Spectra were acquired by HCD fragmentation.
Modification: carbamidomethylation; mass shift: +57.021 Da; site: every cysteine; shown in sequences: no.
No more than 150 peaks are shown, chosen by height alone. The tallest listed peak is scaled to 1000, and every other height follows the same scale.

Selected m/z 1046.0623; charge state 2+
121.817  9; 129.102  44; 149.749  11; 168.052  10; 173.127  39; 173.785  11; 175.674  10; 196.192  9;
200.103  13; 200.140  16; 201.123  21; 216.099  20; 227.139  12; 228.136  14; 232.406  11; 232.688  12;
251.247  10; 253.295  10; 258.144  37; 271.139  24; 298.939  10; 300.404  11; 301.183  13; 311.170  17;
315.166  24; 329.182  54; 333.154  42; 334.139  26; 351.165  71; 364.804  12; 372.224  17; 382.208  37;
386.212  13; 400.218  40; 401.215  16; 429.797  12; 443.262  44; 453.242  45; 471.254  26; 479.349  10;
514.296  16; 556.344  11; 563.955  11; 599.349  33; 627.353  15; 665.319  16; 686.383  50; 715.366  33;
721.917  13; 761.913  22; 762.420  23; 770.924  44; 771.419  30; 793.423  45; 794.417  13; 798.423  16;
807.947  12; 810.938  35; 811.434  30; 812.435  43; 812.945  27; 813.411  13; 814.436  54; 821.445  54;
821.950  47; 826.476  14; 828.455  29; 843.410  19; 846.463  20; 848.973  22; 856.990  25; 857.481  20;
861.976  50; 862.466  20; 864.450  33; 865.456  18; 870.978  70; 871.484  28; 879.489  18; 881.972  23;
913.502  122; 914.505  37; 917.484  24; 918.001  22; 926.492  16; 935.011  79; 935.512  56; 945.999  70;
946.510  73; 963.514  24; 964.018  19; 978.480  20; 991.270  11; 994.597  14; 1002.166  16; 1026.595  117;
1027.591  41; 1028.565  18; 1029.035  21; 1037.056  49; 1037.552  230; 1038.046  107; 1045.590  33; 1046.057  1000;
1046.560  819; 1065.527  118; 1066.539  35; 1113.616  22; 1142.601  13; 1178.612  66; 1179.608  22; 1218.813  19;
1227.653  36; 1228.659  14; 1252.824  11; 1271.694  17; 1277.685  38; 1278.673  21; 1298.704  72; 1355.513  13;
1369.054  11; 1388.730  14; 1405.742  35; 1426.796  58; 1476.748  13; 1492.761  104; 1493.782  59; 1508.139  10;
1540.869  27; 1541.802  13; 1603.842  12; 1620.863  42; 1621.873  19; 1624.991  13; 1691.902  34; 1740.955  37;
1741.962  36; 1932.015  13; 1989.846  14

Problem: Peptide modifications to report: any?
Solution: Nope.

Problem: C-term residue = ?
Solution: Phenylalanine, F.

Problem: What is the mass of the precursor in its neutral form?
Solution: First m/z − 1.00728, then × 2: 2090.110 Da.

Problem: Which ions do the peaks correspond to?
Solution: 1046.057 (p^2), 1046.560 (p^2+i), 1037.552 (p-NH3^2), 913.502 (b10), 1065.527 (y10), 1026.595 (b11), 1038.046 (p-NH3^2+i), 1492.761 (y14), 935.011 (b19^2), 1298.704 (b14), 351.165 (y3), 945.999 (y19^2), 870.978 (b18^2), 1178.612 (y11), 1426.796 (b15), 935.512 (b19^2+i), 814.436 (b9), 821.445 (b17^2), 329.182 (b4), 861.976 (b18-H2O^2), 686.383 (b8), 1037.056 (p-H2O^2), 821.950 (b17^2+i), 793.423 (y7), 453.242 (b6-H2O), 443.262 (a6), 770.924 (b16^2), 812.435 (b17-H2O^2), 333.154 (y3-H2O), 1620.863 (y15), 1027.591 (b11+i), 400.218 (b5), 173.127 (a2), 1277.685 (y12), 382.208 (b5-H2O), 258.144 (b3), 1740.955 (b18), 914.505 (b10+i), 1227.653 (b13), 1741.962 (b18+i), 1066.539 (y10+i), 1405.742 (y13), 810.938 (y15^2), 1691.902 (y16), 864.450 (y8), 599.349 (b7), 811.434 (y15^2+i), 771.419 (b16^2+i), 871.484 (b18^2+i), 334.139 (y3-NH3), 471.254 (b6), 917.484 (y18^2), 963.514 (b20^2), 271.139 (GAAA internal), 315.166 (SQV internal), 881.972 (y17^2), 762.420 (b16-NH3^2), 1179.608 (y11+i), 761.913 (b16-H2O^2), 1113.616 (b12), 201.123 (b2), 846.463 (y16^2), 978.480 (y9), 862.466 (b18-NH3^2), 216.099 (SQ internal), 1621.873 (y15+i), 964.018 (b20^2+i), 865.456 (y8+i), 311.170 (b4-H2O), 372.224 (a5), 200.140 (AK internal), 665.319 (y6), 926.492 (b19-NH3^2), 401.215 (SNAK internal), 1228.659 (b13+i), 1388.730 (y13-NH3), 200.103 (GAA internal), 1603.842 (y15-NH3)

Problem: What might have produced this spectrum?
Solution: SIGAAAKSQVISNAKNTVQGF - 99%

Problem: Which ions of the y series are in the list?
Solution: y3, y6, y7, y8, y9, y10, y11, y12, y13, y14, y15, y16, y17, y18 and y19.

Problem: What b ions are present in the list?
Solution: b2, b3, b4, b5, b6, b7, b8, b9, b10, b11, b12, b13, b14, b15, b16, b17, b18, b19 and b20.